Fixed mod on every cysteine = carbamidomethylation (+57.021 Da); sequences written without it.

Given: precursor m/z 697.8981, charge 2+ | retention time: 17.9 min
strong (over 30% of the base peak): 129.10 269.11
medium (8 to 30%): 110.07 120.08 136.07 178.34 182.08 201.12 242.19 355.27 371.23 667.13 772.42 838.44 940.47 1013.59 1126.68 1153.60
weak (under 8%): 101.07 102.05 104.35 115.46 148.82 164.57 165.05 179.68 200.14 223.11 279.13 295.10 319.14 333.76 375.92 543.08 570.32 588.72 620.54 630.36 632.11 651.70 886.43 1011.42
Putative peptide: IKLTTGKEAALSY 0.99
Modifications: none | Formula: C63H107N15O20 | Monoisotopic mass: 1393.7817 Da | Precursor mass error: -0.0 ppm | Share of listed intensity explained: 33% | Bonds covered: 6 of 12 | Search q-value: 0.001 | Source protein: Phospholipase A2, membrane associated (PLA2G2A, P14555) | Taxon: Homo sapiens | Observed mass: 1393.782 Da
Peaks accounted for: {"imm. E": 102.05, "imm. Y": 136.07, "y1": 182.08, "b2": 242.19, "y2": 269.11, "b3": 355.27, "y8": 838.44, "b10": 1013.59, "b11": 1126.68, "y11": 1153.60}

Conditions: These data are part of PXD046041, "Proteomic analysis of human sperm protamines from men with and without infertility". Taxonomy: Homo sapiens. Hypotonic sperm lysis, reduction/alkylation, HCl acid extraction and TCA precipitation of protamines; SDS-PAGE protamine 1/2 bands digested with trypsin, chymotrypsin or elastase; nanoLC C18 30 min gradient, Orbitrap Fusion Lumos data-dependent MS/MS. Proteolysis was carried out with chymotrypsin. The instrument used was Orbitrap Fusion Lumos.